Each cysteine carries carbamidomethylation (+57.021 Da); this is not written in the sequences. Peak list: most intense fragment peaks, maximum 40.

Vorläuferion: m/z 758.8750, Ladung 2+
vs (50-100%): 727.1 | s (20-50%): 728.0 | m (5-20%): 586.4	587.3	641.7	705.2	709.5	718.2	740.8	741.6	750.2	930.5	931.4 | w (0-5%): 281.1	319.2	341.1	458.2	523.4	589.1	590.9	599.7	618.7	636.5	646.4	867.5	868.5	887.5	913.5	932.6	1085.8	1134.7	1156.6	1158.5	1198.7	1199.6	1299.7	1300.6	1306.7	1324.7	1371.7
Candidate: M[+15.9949]GRPEGEGTPGLTAK, probability 0.99
Calculated mass: 1515.7351 Da | Precursor error: +0.2 ppm | Share of listed intensity explained: 25% | Source protein: Protein Hook homolog 2 (HOOK2, Q96ED9) | Taxon: Homo sapiens | Precursor neutral mass: 1515.735 Da | Order not shown by the fragments: M1-R3, G6-T9, P10-L12, A14-K15
Peak identities:
* 319.2 = y3
* 458.2 = b4
* 586.4 = y6
* 587.3 = b5
* 750.2 = precursor-H2O²⁺
* 930.5 = y10
* 931.4 = b9
* 932.6 = b9 iso1
* 1156.6 = y12
* 1198.7 = b12
* 1199.6 = b12 iso1
* 1299.7 = b13
* 1300.6 = b13 iso1

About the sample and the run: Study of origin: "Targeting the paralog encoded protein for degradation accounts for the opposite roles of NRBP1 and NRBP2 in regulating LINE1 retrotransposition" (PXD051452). The sample originates from Homo sapiens. Sample details: strain: MCF-7; material: cells; extract: immunoprecipitate, in-gel trypsin digest. The proteins were cleaved with trypsin. The fragment scans are low resolution (about ±0.5 m/z).